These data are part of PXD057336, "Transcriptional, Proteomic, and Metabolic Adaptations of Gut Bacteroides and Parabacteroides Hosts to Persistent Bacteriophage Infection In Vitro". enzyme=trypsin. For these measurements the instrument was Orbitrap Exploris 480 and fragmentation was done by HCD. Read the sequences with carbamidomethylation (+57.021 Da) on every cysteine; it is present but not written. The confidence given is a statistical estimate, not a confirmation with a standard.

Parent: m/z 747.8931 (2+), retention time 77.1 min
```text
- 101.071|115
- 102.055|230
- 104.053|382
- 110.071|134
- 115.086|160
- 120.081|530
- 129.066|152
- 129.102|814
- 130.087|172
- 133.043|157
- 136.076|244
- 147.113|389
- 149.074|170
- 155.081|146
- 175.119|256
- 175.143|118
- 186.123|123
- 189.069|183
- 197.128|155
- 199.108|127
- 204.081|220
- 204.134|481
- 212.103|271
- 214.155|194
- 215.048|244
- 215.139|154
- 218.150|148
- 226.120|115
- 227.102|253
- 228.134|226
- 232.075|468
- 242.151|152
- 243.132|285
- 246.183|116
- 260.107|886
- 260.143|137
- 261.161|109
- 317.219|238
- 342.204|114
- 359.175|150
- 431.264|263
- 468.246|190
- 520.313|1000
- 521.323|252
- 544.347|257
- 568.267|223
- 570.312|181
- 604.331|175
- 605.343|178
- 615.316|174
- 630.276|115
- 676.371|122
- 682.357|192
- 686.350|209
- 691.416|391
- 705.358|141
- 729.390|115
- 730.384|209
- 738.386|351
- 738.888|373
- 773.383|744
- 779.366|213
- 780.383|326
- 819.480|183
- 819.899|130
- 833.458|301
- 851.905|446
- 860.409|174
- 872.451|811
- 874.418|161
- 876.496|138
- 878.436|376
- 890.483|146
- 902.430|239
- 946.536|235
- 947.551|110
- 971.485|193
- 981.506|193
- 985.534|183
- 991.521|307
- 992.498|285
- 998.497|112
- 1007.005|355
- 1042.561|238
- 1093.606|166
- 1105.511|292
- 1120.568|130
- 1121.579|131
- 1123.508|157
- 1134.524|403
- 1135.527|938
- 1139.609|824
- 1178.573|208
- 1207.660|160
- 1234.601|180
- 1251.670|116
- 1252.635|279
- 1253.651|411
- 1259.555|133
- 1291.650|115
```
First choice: MGVNFIKDCIIGK
Estimated confidence: 99%
Molecular formula: C66H111N17O18S2 | Calculated mass: 1493.7734 Da | Precursor mass error: -1.2 ppm | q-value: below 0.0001 | Residues the ladder does not order: M1-G2, D8-I10
Assignments: 147.11 = y1; 204.13 = y2; 317.22 = y3; 705.36 = y6; 833.46 = y7; 946.54 = y8; 1093.61 = y9; 1207.66 = y10; 604.33 = y10 2+; 189.07 = b2; 1178.57 = b10; 1291.65 = b11; 129.10 = y1-H2O; 130.09 = y1-NH3; 186.12 = y2-H2O; 260.14 = a3; 738.89 = precursor-H2O 2+; 104.05 = immonium M; 120.08 = immonium F; 133.04 = immonium C(cam)
Likely also present: ACADNSIMKNPGIVSAFSYAK [z=3] - 218.15 = y2; 232.08 = b2; 468.25 = y4; 615.32 = y5; 686.35 = y6; 773.38 = y7; 872.45 = y8; 985.53 = y9; 1042.56 = y10; 1139.61 = y11; 1253.65 = y12; 1259.56 = b12